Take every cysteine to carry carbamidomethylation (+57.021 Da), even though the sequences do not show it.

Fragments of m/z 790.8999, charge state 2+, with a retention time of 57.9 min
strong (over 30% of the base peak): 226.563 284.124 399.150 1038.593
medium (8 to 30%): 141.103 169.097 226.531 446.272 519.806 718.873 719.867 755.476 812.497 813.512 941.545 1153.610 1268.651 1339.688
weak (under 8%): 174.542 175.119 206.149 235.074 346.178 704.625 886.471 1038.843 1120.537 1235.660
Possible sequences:
* GSPADDPEGPVISAIR | very high
Elemental formula: C67H109N19O25 | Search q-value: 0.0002 | Source protein: Delta-aminolevulinic acid dehydratase (FOMPIDRAFT_1153232, S8F668) | Residues: 62-77
Explained peaks: 175.119 y1+ | 446.272 y4+ | 755.476 y7+ | 812.497 y8+ | 941.545 y9+ | 1038.593 y10+ | 519.806 y10++ | 1153.610 y11+ | 1268.651 y12+ | 1339.688 y13+ | 718.873 y14++ | 141.103 internal-PA-CO | 169.097 internal-PA | 284.124 internal-PAD | 399.150 internal-PADD

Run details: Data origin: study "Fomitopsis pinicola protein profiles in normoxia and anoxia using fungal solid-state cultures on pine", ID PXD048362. Source species: Fomitopsis pinicola. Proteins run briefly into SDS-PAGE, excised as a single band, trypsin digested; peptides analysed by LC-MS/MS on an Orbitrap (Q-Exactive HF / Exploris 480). Digestion was done with trypsin. Instrument used: Orbitrap Exploris 480.